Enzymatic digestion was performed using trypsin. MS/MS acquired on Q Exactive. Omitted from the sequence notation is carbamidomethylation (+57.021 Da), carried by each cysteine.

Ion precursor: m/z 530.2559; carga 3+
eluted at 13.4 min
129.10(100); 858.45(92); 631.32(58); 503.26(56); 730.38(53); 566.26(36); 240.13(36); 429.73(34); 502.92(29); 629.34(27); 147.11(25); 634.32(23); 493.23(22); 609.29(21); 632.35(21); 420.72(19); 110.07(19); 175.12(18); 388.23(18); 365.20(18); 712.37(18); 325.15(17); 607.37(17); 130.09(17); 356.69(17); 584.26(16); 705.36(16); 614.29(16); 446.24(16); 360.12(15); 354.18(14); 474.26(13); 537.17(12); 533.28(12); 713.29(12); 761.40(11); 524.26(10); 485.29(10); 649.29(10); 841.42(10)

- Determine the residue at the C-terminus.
  That is lysine (K).

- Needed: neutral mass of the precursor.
  1587.746 Da. Working: subtract the proton mass 1.00728 from the m/z, then multiply by 3.

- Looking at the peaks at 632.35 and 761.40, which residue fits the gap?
  For a gap of 129.05, the match is glutamate (E), with residue mass 129.04.

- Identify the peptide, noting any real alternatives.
  EKNPDM(ox)PEDELKK
Confidence in the match: 99%

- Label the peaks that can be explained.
  129.10 = y1-H2O; 130.09 = y1-NH3; 147.11 = y1; 240.13 = b2-H2O; 354.18 = b3-H2O; 360.12 = internal PDM(ox); 420.72 = y7-H2O^2; 429.73 = y7^2; 503.26 = y8^2; 524.26 = parent-H2O^3; 566.26 = b5-H2O; 584.26 = b5; 609.29 = y10^2; 632.35 = y5; 713.29 = b6-H2O; 761.40 = y6; 841.42 = y7-NH3; 858.45 = y7
Probably mixed in: RIASGSGTQVQDVNR, charge 3, m/z 529.94; its peaks: 175.12 = y1; 388.23 = y3; 485.29 = b5; 629.34 = b7; 631.32 = y5; 730.38 = b8